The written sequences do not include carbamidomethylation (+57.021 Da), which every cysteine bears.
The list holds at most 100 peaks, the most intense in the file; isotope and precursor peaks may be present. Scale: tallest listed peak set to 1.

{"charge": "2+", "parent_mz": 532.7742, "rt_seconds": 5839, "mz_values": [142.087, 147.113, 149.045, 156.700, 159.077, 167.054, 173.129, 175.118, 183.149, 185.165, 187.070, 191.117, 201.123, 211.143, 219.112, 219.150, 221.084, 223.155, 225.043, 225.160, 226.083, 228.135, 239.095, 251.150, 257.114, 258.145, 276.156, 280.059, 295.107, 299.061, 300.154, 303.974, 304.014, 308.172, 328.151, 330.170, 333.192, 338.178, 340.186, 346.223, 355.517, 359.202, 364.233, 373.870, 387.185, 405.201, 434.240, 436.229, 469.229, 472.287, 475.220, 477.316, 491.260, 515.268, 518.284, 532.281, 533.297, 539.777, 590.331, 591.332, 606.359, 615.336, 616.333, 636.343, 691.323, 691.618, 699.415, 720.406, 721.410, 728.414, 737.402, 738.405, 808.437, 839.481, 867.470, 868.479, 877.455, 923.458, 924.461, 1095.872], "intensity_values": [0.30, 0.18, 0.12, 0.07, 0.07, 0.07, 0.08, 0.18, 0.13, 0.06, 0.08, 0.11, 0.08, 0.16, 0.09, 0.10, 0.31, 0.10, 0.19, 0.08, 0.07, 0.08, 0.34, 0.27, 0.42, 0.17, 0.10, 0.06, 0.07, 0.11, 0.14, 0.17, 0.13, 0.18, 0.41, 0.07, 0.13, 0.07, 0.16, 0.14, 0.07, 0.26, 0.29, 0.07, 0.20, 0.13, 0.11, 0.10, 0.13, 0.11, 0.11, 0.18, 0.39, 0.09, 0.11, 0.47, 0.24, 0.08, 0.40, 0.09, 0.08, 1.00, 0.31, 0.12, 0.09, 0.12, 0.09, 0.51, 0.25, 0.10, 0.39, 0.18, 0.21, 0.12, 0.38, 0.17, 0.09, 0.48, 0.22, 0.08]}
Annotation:
mz,ion
142.087,b1
147.113,y1
257.114,b2
258.145,internal VGT
300.154,a3
328.151,b3
333.192,y2
434.240,y3
475.220,b4
491.260,y4
590.331,y5
591.332,y5 13C
737.402,y6
738.405,y6 13C
808.437,y7
923.458,y8
924.461,y8 13C
Interpretation: (ac)-VDAFVGTWK (99%)
Mods: acetylation on the N-terminus; Precursor error: +0.0 ppm; Share of listed intensity explained: 30%; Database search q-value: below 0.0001; Stretches of unproven order: none

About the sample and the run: The specimen is from Bos taurus. Experimental condition: material: testes parenchyma. Digestion protease: trypsin. Instrument used: Q Exactive. Fragmentation used: HCD.